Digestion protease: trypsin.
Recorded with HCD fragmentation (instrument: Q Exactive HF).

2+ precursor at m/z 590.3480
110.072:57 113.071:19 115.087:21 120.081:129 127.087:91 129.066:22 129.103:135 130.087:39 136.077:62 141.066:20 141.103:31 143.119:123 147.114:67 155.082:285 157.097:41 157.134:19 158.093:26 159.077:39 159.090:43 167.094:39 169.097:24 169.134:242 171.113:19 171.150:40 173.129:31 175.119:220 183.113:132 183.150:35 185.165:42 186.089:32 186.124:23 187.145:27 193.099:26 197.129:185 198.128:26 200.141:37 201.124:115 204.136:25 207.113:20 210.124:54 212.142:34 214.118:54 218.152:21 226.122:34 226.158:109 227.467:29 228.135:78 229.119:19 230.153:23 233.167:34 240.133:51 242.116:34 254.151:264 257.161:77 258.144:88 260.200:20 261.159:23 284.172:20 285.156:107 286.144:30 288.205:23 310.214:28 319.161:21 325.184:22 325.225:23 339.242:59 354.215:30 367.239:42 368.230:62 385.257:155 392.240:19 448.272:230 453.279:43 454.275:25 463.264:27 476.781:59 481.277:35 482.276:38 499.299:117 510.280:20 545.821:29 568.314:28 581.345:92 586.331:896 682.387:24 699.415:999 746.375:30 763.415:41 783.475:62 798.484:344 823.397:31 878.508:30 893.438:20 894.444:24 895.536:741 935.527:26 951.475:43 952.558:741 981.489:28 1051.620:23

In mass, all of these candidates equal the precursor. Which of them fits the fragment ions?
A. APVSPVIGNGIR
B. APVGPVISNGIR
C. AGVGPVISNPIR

C: AGVGPVISNPIR.

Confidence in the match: 0.99
Peak assignments: y(1) (175.12), y(2) (288.21), y(3) (385.26), y(4) (499.30), y(5) (586.33), y(6) (699.42), y(7) (798.48), y(8) (895.54), y(8)²⁺ (448.27), y(9) (952.56), y(9)²⁺ (476.78), y(10) (1051.62), b(2) (129.07), b(3) (228.14), b(4) (285.16), b(6) (481.28), y(1)-NH3 (158.09), y(3)-NH3 (368.23), y(4)-NH3 (482.28), y(6)-NH3 (682.39), y(8)-NH3 (878.51), y(9)-NH3 (935.53), y(11)-H2O²⁺ (545.82), b(3)-H2O (210.12), b(6)-H2O (463.26), a(3) (200.14), a(4) (257.16), a(6) (453.28), parent-H2O²⁺ (581.35), internal GP-CO (127.09), internal GV-CO (129.10), internal GP (155.08), internal GV (157.10), internal PV-CO (169.13), internal IS-CO (173.13), internal IS-H2O (183.11), internal PV (197.13), internal IS (201.12), internal GVG (214.12), internal VGP (254.15), internal PVI (310.21)